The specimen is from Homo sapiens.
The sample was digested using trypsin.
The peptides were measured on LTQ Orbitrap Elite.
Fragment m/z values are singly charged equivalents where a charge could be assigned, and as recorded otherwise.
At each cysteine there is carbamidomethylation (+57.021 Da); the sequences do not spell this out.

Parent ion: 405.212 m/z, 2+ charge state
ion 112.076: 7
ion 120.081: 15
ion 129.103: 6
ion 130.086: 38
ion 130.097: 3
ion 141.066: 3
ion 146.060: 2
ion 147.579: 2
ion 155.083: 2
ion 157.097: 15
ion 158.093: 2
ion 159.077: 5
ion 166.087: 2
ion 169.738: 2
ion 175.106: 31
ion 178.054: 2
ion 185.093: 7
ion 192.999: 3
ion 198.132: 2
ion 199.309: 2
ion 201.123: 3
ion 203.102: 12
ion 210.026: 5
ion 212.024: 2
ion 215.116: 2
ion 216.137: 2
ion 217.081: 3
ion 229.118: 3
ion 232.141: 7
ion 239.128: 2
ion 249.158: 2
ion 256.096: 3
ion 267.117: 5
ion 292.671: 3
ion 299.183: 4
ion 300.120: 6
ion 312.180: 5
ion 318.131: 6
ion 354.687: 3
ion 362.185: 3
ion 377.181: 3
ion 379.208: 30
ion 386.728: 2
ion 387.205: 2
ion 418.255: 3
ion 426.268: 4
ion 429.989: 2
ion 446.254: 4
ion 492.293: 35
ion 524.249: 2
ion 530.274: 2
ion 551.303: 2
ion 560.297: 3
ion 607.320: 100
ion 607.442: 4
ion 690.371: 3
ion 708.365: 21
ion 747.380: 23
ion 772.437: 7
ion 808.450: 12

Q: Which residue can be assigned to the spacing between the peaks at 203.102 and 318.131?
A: A difference of 115.029 is observed; it matches aspartate (D), residue mass 115.027.

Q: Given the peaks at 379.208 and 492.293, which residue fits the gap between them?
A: Between the peaks lies a gap of 113.085, matching leucine or isoleucine (L/I), for which the residue mass is 113.084.

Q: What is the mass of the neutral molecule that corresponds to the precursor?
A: Neutral mass = 2 × (m/z − 1.00728) = 808.409 Da.

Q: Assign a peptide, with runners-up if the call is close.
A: TTDLFGR - very strong

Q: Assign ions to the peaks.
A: 232.141 [y2], 379.208 [y3], 492.293 [y4], 607.320 [y5], 708.365 [y6], 354.687 [y6 2+], 203.102 [b2], 318.131 [b3], 158.093 [y1-NH3], 215.116 [y2-NH3], 362.185 [y3-NH3], 185.093 [b2-H2O], 300.120 [b3-H2O], 175.106 [a2], 201.123 [internal DL-CO], 217.081 [internal TD], 229.118 [internal DL], 120.081 [Imm-F]

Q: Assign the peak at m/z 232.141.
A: m/z 232.141 represents y2, namely the last 2 residues (GR), charge 1+.